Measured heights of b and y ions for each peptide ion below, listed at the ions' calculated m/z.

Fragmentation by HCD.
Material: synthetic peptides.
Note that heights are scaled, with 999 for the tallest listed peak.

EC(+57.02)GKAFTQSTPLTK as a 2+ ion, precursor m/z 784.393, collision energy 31
147.113 148 y1
248.160 481 y2
290.081 185 b2
347.102 55 b3
361.245 55 y3
458.297 999 y4
475.197 74 b4
546.234 185 b5
559.345 130 y5
611.346 74 y11++
639.856 148 y12++
646.377 166 y6
693.302 111 b6
719.872 166 y13++
774.436 111 y7
794.350 37 b7
875.483 314 y8
922.409 37 b8
1022.552 370 y9
1093.589 462 y10
1110.488 111 b10
1221.684 37 y11
1278.705 130 y12
1320.625 19 b12
1421.673 19 b13

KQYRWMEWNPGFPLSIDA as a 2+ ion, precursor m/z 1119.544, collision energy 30
205.082 70 y2
318.166 20 y3
405.198 60 y4
518.282 20 y5
576.325 50 b4
615.335 999 y6
661.809 80 b9++
710.335 40 b10++
738.845 140 b11++
762.405 140 y7
812.380 410 b12++
819.425 10 y8
860.906 110 b13++
893.445 80 b6
916.477 470 y9
917.448 230 b14++
960.964 130 b15++
1017.506 70 b16++
1022.488 140 b7
1030.520 80 y10
1075.020 90 b17++
1208.567 150 b8
1322.610 440 b9
1419.663 10 b10
1476.684 30 y13
1623.753 60 b12

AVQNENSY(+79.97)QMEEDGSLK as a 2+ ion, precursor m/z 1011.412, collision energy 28
147.113 190 y1
171.113 699 b2
260.197 310 y2
299.171 609 b3
347.229 170 y3
404.250 999 y4
413.214 190 b4
519.277 649 y5
542.257 699 b5
648.320 959 y6
656.300 130 b6
777.362 929 y7
908.403 899 y8
926.359 460 y15++
1036.462 769 y9
1279.491 589 y10
1366.523 859 y11
1480.566 709 y12
1609.609 320 y13
1723.652 539 y14

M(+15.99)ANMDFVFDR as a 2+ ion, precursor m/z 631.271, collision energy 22
175.119 177 y1
219.080 911 b2
290.146 228 y2
333.123 417 b3
437.214 746 y3
464.163 266 b4
522.234 63 y8++
536.283 405 y4
579.190 228 b5
683.351 443 y5
726.259 89 b6
798.378 797 y6
825.327 152 b7
929.419 619 y7
972.395 38 b8
1043.462 999 y8
1087.422 38 b9
1114.499 177 y9

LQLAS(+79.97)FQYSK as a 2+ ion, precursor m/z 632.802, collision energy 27
147.113 90 y1
234.145 100 y2
242.150 999 b2
355.234 180 b3
397.208 100 y3
426.271 30 b4
512.231 40 y8++
525.267 50 y4
576.260 40 y9++
672.335 70 y5
839.333 140 y6
910.371 180 y7
1023.455 669 y8